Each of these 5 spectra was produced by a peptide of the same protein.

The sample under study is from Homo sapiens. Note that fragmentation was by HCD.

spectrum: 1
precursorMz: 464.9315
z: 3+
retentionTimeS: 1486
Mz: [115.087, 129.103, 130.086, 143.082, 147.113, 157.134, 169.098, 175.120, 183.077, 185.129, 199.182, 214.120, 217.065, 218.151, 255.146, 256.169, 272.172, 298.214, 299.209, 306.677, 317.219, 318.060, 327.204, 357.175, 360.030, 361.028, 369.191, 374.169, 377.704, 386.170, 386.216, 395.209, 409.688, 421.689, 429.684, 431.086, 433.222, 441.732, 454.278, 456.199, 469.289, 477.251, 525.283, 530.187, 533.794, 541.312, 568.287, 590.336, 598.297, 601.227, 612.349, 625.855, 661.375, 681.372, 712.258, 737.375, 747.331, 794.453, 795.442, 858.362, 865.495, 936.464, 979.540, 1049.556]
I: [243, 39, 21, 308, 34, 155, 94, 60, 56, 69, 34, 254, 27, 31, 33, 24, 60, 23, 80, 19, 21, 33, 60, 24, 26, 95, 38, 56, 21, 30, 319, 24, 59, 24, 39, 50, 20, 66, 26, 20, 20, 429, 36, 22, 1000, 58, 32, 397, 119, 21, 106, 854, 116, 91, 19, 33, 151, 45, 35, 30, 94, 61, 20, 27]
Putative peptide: AAAIIAQRPDNPR (0.99)
Peak assignments:
533.794	y9^2
625.855	y11^2
477.251	y8^2
590.336	y10^2
386.216	y3
143.082	b2
214.120	b3
115.087	a2
157.134	internal AI-28
598.297	y5
661.375	y12^2
299.209	a4
185.129	internal AI
441.732	y7^2
936.464	y8-17
175.120	y1
327.204	b4
272.172	y2
369.191	y3-17
525.283	y9-17^2
737.375	y6-17
255.146	y2-17
1049.556	y9-17
256.169	internal AAI
298.214	internal AII
377.704	y6^2
433.222	y7-17^2
469.289	internal IAQR

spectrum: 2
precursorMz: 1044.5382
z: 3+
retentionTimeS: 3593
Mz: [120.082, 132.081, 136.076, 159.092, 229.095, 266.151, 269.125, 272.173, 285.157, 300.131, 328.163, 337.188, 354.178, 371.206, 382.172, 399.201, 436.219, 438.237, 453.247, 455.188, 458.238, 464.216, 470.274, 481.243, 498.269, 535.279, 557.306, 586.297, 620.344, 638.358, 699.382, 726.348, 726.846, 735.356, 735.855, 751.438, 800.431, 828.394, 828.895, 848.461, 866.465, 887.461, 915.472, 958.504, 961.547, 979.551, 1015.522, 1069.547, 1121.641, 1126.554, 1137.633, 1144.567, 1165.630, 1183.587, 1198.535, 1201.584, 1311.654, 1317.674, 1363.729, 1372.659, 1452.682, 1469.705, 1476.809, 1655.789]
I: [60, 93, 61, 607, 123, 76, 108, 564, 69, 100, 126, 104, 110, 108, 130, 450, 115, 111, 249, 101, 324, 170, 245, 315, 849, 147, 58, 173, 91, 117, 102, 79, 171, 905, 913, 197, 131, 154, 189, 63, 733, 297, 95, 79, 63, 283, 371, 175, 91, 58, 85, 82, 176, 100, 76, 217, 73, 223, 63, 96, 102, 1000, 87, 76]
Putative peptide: VANNVPPAATSLIDLWPGNGEGASTLQGEPR (0.99)
Peak assignments:
1469.705	y15
735.855	y15^2 isotope
735.356	y15^2
498.269	b5
159.092	immonium W
272.173	y2
399.201	b4
1015.522	y10
458.238	y4
481.243	b5-17
887.461	y8
470.274	a5
1317.674	y26^2
1201.584	y12
828.895	y16^2 isotope
586.297	y5
726.846	y15-17^2
828.394	y16^2
800.431	y7
382.172	b4-17
328.163	internal NNV
229.095	internal NN
438.237	internal PPAAT
371.206	a4
269.125	internal PGN
337.188	internal PPAA
699.382	y6
1452.682	y15-17
455.188	internal PGNGE
300.131	internal ANN
1183.587	y12-18
1372.659	y14
1476.809	b15
1144.567	y11
958.504	y9
726.348	y15-18^2
266.151	internal PPA
1655.789	y16
285.157	b3
1363.729	b14
1126.554	y11-18

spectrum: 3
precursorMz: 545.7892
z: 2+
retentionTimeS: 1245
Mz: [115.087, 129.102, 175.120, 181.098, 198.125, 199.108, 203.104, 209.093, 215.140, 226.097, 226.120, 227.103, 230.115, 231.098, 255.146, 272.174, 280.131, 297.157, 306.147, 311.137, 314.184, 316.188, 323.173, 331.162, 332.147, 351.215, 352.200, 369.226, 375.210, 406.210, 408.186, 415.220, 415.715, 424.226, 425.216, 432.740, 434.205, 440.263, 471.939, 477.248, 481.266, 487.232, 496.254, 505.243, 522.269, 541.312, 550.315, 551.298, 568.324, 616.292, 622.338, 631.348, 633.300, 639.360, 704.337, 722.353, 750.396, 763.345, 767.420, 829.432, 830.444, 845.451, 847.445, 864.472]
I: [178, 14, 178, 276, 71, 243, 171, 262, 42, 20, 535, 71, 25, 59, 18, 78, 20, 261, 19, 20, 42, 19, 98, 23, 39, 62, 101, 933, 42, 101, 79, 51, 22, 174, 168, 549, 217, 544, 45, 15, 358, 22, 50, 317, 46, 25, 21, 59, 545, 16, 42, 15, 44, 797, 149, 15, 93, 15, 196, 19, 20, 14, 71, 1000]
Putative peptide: EPPQAQAPPR (0.99)
Peak assignments:
864.472	y8
369.226	y3
639.360	y6
432.740	y8^2
568.324	y5
440.263	y4
226.120	internal PQ
481.266	y9^2
505.243	b5-18
209.093	b2-18
297.157	internal PQA
199.108	a2
434.205	b4-18
767.420	y7
175.120	y1
424.226	y8-17^2
425.216	internal PQAQ
704.337	b7-18
352.200	y3-17
323.173	internal PPQ
750.396	y7-17
272.174	y2
847.445	y8-17
198.125	internal PQ-28
227.103	b2
351.215	y3-18
551.298	y5-17
496.254	internal PQAQA
522.269	internal PPQAQ
633.300	b6-18
622.338	y6-17
306.147	b3-18
255.146	y2-17
722.353	b7

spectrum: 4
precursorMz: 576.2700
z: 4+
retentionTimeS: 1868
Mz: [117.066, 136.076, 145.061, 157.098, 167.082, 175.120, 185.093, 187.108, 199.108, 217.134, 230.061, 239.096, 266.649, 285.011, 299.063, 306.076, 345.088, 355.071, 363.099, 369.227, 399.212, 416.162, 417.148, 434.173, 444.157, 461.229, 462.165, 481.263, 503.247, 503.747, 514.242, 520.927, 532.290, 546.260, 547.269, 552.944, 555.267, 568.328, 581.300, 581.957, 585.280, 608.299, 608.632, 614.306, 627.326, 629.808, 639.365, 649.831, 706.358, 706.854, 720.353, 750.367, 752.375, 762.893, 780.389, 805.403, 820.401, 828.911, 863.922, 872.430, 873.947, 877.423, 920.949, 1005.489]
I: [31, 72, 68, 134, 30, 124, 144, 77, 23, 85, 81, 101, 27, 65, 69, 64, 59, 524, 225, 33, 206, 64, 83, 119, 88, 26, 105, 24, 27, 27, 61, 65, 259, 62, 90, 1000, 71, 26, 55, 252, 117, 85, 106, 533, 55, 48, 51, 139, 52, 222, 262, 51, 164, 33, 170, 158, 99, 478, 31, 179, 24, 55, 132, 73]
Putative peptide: SC[Carbamidomethyl]DVPSPFNHRPGSHLDSHR (0.99)
Peak assignments:
552.944	y14^3
614.306	y16^3
828.911	y14^2
581.957	y15^3
363.099	b3
706.854	y12^2
399.212	y3
872.430	y15^2
780.389	y13^2
185.093	internal PS
649.831	y11^2
157.098	internal PS-28
920.949	y16^2
175.120	y1
434.173	a4
462.165	b4
820.401	y14-17^2
444.157	b4-18
230.061	b2-18
1005.489	y9
145.061	internal GS
514.242	y4
345.088	b3-18
581.300	y10^2
627.326	y5
863.922	y15-17^2
117.066	internal GS-28
167.082	internal PS-18
503.747	y9^2 isotope
503.247	y9^2

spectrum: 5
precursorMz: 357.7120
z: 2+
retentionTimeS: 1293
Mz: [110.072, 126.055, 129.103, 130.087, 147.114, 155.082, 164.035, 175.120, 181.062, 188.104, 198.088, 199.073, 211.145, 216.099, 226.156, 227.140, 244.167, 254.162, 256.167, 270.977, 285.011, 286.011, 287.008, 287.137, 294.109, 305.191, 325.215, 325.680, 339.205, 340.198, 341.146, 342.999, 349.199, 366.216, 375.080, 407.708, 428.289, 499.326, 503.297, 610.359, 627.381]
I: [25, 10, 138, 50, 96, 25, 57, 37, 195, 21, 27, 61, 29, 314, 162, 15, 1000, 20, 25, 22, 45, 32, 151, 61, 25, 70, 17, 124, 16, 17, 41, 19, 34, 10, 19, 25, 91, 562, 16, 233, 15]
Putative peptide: SQAALPK (0.99)
Peak assignments:
244.167	y2
499.326	y5
216.099	b2
610.359	y6-17
226.156	y2-18
129.103	y1-18
147.114	y1
428.289	y4
287.137	b3
199.073	b2-17
130.087	y1-17
341.146	b4-17
349.199	p-17^2
211.145	internal LP
198.088	b2-18
256.167	internal AAL
188.104	a2
627.381	y6
227.140	y2-17

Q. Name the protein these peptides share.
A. Drebrin (DBN1, Q16643).

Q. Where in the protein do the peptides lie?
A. SQAALPK (73-79), AAAIIAQRPDNPR (279-291), SCDVPSPFNHRPGSHLDSHR (307-326), EPPQAQAPPR (403-412), VANNVPPAATSLIDLWPGNGEGASTLQGEPR (464-494).

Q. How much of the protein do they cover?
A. They account for 81 of the protein's 649 residues (12%).